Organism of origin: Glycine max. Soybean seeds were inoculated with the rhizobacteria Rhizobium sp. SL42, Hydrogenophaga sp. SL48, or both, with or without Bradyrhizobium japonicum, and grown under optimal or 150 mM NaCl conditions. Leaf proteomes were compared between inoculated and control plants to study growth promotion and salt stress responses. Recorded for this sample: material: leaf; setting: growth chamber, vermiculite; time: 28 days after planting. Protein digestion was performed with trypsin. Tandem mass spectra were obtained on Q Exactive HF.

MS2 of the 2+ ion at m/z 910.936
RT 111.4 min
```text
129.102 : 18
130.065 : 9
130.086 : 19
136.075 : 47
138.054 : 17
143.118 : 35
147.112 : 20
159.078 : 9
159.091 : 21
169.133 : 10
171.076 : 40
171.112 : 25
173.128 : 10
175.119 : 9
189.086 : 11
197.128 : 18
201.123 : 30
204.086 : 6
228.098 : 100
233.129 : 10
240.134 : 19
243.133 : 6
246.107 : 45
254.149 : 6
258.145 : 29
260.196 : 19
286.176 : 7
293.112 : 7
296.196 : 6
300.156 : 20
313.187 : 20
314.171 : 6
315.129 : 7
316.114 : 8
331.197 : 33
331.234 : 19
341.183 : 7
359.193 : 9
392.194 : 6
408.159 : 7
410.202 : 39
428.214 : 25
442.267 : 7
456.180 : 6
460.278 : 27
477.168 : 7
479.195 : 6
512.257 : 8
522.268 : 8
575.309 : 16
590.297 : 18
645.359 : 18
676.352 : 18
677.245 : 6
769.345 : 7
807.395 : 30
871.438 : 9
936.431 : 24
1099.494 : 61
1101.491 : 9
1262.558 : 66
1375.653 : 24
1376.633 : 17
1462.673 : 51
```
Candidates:
1. STGISLYYEMTDEALK (very strong)
Mods: none | Elemental formula: C80H125N17O29S | Calculated monoisotopic mass: 1819.8550 Da | Explained intensity: 73% | Backbone bonds with an ion: 14 of 15 | Observed mass: 1819.857 Da | Residues the ladder does not order: S1-T2
Assignments:
```text
129.102 : 18 "y_1-H2O"
130.065 : 9 "unknown"
130.086 : 19 "y_1-NH3"
136.075 : 47 "imm Y"
138.054 : 17 "unknown"
143.118 : 35 "GI-CO internal"
147.112 : 20 "y_1"
159.078 : 9 "TG internal"
159.091 : 21 "unknown"
169.133 : 10 "unknown"
171.076 : 40 "b_2-H2O"
171.112 : 25 "GI internal"
173.128 : 10 "IS-CO internal"
175.119 : 9 "unknown"
189.086 : 11 "b_2"
197.128 : 18 "unknown"
201.123 : 30 "IS internal"
204.086 : 6 "unknown"
228.098 : 100 "b_3-H2O"
233.129 : 10 "unknown"
240.134 : 19 "GIS-H2O internal"
243.133 : 6 "unknown"
246.107 : 45 "b_3"
254.149 : 6 "unknown"
258.145 : 29 "GIS internal"
260.196 : 19 "y_2"
286.176 : 7 "unknown"
293.112 : 7 "YE internal"
296.196 : 6 "unknown"
300.156 : 20 "unknown"
313.187 : 20 "unknown"
314.171 : 6 "EAL internal"
315.129 : 7 "unknown"
316.114 : 8 "DEA internal"
331.197 : 33 "a_4"
331.234 : 19 "y_3"
341.183 : 7 "b_4-H2O"
359.193 : 9 "b_4"
392.194 : 6 "unknown"
408.159 : 7 "unknown"
410.202 : 39 "unknown"
428.214 : 25 "b_5-H2O"
442.267 : 7 "y_4-H2O"
456.180 : 6 "unknown"
460.278 : 27 "y_4"
477.168 : 7 "unknown"
479.195 : 6 "unknown"
512.257 : 8 "unknown"
522.268 : 8 "unknown"
575.309 : 16 "y_5"
590.297 : 18 "unknown"
645.359 : 18 "unknown"
676.352 : 18 "y_6"
677.245 : 6 "unknown"
769.345 : 7 "unknown"
807.395 : 30 "y_7"
871.438 : 9 "unknown"
936.431 : 24 "y_8"
1099.494 : 61 "y_9"
1101.491 : 9 "unknown"
1262.558 : 66 "y_10"
1375.653 : 24 "y_11"
1376.633 : 17 "unknown"
1462.673 : 51 "y_12"
```